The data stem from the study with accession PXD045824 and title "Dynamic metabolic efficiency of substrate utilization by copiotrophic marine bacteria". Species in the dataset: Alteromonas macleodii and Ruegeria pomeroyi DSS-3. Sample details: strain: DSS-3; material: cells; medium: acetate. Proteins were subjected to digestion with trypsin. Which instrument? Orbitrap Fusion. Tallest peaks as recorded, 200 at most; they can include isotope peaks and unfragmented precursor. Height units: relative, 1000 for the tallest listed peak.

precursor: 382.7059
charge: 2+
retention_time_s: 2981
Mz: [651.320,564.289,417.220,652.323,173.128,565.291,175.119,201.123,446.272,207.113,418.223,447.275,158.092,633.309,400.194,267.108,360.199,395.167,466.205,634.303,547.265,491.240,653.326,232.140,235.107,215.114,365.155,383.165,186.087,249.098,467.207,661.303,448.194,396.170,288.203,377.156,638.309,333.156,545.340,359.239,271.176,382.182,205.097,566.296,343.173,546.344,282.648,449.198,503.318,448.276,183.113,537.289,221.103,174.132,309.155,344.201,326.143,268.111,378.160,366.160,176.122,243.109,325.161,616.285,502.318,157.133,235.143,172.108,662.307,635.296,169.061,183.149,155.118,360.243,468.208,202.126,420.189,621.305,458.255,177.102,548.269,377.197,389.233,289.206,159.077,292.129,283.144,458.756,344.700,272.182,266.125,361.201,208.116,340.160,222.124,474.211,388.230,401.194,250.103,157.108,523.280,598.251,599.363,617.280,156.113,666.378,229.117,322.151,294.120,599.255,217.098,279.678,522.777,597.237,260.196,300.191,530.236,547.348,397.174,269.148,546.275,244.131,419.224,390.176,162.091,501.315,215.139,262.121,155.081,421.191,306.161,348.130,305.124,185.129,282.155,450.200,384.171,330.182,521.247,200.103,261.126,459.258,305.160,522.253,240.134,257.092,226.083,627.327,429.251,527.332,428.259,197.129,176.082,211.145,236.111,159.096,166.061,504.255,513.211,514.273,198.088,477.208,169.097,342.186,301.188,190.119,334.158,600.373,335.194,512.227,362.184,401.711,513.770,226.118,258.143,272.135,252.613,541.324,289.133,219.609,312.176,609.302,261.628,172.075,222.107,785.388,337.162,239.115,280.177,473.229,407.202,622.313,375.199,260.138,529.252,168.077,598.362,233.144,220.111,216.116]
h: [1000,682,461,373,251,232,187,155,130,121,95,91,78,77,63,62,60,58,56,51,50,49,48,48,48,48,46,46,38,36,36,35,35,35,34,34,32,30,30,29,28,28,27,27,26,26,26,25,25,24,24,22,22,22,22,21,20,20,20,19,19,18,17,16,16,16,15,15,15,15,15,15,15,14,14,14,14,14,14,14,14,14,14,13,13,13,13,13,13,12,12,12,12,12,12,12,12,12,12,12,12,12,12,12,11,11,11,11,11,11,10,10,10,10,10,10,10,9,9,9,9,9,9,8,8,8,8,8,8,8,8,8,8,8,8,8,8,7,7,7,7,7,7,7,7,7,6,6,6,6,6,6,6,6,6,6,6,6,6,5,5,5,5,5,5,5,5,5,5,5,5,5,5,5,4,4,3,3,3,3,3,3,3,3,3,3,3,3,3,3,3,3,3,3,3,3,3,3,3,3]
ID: ISFGQGR, probability 0.99
Mods: none; Error: -0.6 ppm; Explained intensity: 67%; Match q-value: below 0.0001; Organism: Ruegeria pomeroyi; Order not shown by the fragments: none
Peaks accounted for: 651.320 y6, 564.289 y5, 417.220 y4, 652.323 y6 isotope, 173.128 a2, 565.291 y5 isotope, 175.119 y1, 201.123 b2, 207.113 int. SF-CO, 418.223 y4 isotope, 158.092 y1-NH3, 633.309 y6-H2O, 400.194 y4-NH3, 360.199 y3, 547.265 y5-NH3, 653.326 y6 2nd isotope, 232.140 y2, 235.107 int. SF, 215.114 y2-NH3, 186.087 int. GQ, 333.156 int. FGQ, 205.097 int. FG, 566.296 y5 2nd isotope, 343.173 y3-NH3, 282.648 y5²⁺, 183.113 b2-H2O, 174.132 a2 isotope, 176.122 y1 isotope, 243.109 int. GQG, 202.126 b2 isotope, 420.189 int. SFGQ, 177.102 int. FG-CO, 548.269 y5-NH3 isotope, 292.129 int. SFG, 361.201 y3 isotope, 208.116 int. SF-CO isotope, 401.194 y4-NH3 isotope, 157.108 y1-H2O, 217.098 int. SF-H2O, 419.224 y4 2nd isotope, 390.176 int. FGQG, 421.191 int. SFGQ isotope, 330.182 b3-H2O, 236.111 int. SF isotope, 159.096 y1-NH3 isotope, 342.186 y3-H2O, 334.158 int. FGQ isotope, 233.144 y2 isotope, 216.116 y2-NH3 isotope
Further peaks fit a co-eluting peptide: EHQAMVSALR (3+), giving 267.108 b2, 288.203 y2, 359.239 y3, 395.167 b3, 446.272 y4, 466.205 b4, 545.340 y5